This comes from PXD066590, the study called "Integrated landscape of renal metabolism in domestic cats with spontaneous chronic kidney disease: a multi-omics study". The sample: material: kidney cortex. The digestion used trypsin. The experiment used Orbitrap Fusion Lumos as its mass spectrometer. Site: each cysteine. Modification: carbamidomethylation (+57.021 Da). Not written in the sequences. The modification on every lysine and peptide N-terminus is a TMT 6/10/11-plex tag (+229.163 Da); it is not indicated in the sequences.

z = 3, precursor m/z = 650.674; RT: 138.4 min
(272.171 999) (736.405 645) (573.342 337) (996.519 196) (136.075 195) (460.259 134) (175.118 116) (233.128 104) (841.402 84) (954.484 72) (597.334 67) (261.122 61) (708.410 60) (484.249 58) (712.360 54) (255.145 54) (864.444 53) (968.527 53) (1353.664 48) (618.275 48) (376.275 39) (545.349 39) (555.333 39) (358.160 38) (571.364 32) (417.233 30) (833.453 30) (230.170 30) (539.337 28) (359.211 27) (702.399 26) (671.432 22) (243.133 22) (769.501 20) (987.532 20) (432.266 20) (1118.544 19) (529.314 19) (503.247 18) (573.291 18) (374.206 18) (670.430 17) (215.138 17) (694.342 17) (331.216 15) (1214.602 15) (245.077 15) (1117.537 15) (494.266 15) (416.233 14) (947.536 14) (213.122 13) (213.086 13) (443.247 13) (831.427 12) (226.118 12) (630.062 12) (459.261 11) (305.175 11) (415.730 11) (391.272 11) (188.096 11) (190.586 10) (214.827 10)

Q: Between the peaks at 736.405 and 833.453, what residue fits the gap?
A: They sit 97.048 apart, and that matches proline (P) (residue mass 97.053).

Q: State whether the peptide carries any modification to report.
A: The answer is no.

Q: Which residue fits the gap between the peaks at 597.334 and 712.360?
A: Peak-to-peak difference 115.026; matches aspartate (D), residue mass 115.027.

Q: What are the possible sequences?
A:
1. ETIYPYLEDIPDPR (almost certain, 99%)

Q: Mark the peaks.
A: y2 272.17, b4 736.41, b3 573.34, b6 996.52, imm. Y 136.08, b2 460.26, y1 175.12, YP-CO internal 233.13, y7 841.40, y8 954.48, y5 597.33, YP internal 261.12, a4 708.41, y4 484.25, y6 712.36, y2-NH3 255.15, a6 968.53, b9 1353.66, PYLED internal 618.28, a3 545.35, b3-H2O 555.33, LED internal 358.16, b5 833.45, intact tag 230.17, b1 359.21, LE internal 243.13, a2 432.27, PYLE internal 503.25, IYP internal 374.21, TI internal 215.14, y6-H2O 694.34, a1 331.22, y10 1214.60, ED internal 245.08, PD internal 213.09

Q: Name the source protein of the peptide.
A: Pantetheinase (VNN1, A0ABI7XA64), residues 91 to 104.

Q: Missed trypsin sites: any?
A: There are none.